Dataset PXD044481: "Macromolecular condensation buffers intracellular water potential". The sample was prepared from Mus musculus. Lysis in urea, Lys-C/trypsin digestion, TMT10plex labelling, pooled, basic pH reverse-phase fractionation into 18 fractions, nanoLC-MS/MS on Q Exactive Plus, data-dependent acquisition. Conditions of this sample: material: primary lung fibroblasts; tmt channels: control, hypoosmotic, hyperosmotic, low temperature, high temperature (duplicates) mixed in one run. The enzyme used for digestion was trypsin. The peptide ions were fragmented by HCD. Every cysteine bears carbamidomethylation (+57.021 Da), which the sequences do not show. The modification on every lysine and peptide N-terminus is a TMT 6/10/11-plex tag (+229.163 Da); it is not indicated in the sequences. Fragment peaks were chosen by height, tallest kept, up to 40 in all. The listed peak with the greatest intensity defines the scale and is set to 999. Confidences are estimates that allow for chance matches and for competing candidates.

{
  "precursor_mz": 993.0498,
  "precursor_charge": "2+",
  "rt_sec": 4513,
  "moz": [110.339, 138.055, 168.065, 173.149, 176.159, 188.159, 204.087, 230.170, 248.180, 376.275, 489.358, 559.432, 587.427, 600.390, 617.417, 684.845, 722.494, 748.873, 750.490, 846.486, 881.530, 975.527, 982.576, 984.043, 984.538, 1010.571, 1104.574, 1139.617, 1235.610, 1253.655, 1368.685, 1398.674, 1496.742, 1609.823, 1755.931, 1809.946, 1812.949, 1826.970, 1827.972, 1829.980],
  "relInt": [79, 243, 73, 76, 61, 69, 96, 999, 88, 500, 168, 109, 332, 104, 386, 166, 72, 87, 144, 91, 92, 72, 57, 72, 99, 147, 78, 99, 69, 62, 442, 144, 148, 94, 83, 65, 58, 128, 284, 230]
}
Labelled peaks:
| m/z | ion |
|---|---|
| 376.275 | y1 +K |
| 489.358 | y2 +L |
| 617.417 | y3 +Q |
| 846.486 | y5 +ND |
| 975.527 | y6 +E |
| 1104.574 | y7 +E |
| 1235.610 | y8 +M |
| 1398.674 | y9 +Y |
| 587.427 | b1 +K |
| 750.490 | b2 +Y |
| 881.530 | b3 +M |
| 1010.571 | b4 +E |
| 1139.617 | b5 +E |
| 1253.655 | b6 +N |
| 1368.685 | b7 +D |
| 684.845 | b7++ |
| 1496.742 | b8 +Q |
| 748.873 | b8++ |
| 1609.823 | b9 +L |
| 600.390 | y3-NH3 |
| 559.432 | a1 |
| 722.494 | a2 |
| 982.576 | a4 |
| 984.043 | precursor-H2O++ |
| 984.538 | precursor-NH3++ |
| 230.170 | tag ion |
Matches:
1. KYMEENDQLK: 99%
Mods: only the fixed ones; Theoretical neutral mass: 1984.0908 Da; Error: -2.9 ppm; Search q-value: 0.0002; Protein: B-cell receptor-associated protein 31 (Bcap31, Q61335); Order not fixed by the main ion series: none